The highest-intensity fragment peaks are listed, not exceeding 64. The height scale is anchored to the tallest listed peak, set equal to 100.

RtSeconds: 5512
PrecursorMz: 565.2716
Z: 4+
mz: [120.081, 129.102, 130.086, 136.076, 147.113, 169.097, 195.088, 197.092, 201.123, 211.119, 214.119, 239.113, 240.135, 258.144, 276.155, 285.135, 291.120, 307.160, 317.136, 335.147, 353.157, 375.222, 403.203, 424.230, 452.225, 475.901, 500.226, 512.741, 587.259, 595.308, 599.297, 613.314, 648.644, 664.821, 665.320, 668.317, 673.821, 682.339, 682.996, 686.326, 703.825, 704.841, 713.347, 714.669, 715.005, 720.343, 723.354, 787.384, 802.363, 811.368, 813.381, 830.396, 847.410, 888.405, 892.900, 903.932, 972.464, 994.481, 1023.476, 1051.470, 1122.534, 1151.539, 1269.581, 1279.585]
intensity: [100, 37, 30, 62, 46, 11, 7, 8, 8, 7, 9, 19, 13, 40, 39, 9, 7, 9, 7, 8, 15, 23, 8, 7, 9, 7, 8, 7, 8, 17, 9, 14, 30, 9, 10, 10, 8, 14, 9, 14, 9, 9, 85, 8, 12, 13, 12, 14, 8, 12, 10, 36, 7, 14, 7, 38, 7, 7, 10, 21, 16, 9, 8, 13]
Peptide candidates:
- VNTHFSFPMRLDMSGYVEK [0.99]
Formula: C101H152N26O29S2
Monoisotopic mass: 2257.0660 Da
Precursor mass error: -3.8 ppm
Bonds covered: 14 of 18
From protein: ubiquitinyl hydrolase 1 (LOC113498786, A0A7E5W283)
Species: Trichoplusia ni
Measured neutral mass: 2257.057 Da
Fragment assignments:
immonium F	120.081
y12^2	713.347
immonium Y	136.076
y1	147.113
y2-H2O	258.144
y2	276.155
y15^2	903.932
y1-H2O	129.102
y14^2	830.396
y16^3	648.644
y1-NH3	130.086
y3	375.222
internal-TH	239.113
y5	595.308
internal-NTH	353.157
internal-PMRLD	613.314
y6	682.339
b6	686.326
y18^3	720.343
b12^2	723.354
b6-H2O	668.317
y9-H2O	1023.476
y7	813.381
y6-NH3	665.320
b4	452.225
y12-NH3^2	704.841
b5	599.297
internal-HF	285.135
y11^2	664.821
b2	214.119
internal-NTH-H2O	335.147
internal-NTHF	500.226
b2-NH3	197.092
y16^2	972.464
a4	424.230
y12^3	475.901
internal-TH-CO	211.119
y9-NH3^2	512.741

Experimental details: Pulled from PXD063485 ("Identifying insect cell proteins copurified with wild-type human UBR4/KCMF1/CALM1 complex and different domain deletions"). The sample is from Trichoplusia ni. Sample conditions: strain: High Five cells; material: purified recombinant human UBR4/KCMF1/CALM1 complex with copurified insect proteins; extract: HisTrap affinity and size-exclusion purification. The digesting enzyme was trypsin. Acquisition: HCD on Orbitrap Exploris 480.